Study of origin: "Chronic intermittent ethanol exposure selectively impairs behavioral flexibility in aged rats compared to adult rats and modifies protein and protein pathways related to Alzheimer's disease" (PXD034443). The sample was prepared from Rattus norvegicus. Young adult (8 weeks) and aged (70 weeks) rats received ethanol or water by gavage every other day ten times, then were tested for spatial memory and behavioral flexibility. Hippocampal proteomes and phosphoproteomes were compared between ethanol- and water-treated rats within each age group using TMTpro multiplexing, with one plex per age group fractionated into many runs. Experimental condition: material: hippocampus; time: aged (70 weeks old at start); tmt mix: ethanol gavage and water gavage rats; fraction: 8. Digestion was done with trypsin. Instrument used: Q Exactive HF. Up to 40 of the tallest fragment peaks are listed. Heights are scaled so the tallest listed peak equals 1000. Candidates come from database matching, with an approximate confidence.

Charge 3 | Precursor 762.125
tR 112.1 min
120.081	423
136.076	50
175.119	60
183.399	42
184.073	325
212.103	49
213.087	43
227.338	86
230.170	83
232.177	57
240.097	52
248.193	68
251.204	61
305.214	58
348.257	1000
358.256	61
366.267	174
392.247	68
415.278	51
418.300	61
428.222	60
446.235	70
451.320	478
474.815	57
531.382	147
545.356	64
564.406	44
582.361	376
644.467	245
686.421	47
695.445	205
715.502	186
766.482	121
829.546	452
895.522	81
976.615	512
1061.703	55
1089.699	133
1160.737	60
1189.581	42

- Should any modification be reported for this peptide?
  Yes; a TMTpro tag on the N-terminus and a TMTpro tag on K15.

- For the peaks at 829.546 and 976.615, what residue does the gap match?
  That is a gap of 147.069, so it matches phenylalanine (F) (residue mass 147.068).

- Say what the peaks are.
  y1 = 451.320; y2 = 582.361; y3 = 695.445; y4 = 766.482; y5 = 895.522; b1 = 418.300; b2 = 531.382; b3 = 644.467; b4 = 715.502; b5 = 829.546; b6 = 976.615; b7 = 1089.699; b8 = 1160.737; a7 = 1061.703; imm F = 120.081; whole tag = 305.214

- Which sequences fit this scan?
  [+304.2071]-ILLANFLAQTEALMK[+304.2071]
Confidence: 99%

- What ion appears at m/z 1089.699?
  Ion: b7. m/z: 1089.699. Corresponds to the first 7 residues (ILLANFL), charge 1+.

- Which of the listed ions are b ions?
  b1, b2, b3, b4, b5, b6, b7 and b8.